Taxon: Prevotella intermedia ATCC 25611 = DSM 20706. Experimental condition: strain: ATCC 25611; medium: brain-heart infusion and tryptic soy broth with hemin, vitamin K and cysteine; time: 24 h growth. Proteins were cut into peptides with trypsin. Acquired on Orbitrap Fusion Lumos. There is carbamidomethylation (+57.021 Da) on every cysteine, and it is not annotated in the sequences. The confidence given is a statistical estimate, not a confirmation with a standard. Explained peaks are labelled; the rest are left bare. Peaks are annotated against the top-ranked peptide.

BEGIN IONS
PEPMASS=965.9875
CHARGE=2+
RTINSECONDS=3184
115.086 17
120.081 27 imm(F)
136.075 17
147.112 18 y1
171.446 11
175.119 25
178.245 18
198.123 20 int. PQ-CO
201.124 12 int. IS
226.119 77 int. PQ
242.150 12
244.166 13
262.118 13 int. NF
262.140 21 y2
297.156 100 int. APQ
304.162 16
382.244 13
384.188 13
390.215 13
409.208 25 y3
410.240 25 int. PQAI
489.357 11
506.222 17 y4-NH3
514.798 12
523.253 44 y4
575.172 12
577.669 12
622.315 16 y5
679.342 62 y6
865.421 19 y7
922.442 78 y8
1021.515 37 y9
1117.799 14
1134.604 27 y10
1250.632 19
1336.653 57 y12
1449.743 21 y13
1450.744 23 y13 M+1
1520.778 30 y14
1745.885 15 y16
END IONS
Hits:
- NAPQAISDLVGWGVNFDK 99%
Mods: none | Molecular formula: C87H131N23O27 | Precursor mass error: +1.0 ppm | Share of listed intensity explained: 76% | Cleavages seen: 14 of 17 | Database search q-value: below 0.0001 | Neutral mass: 1929.960 Da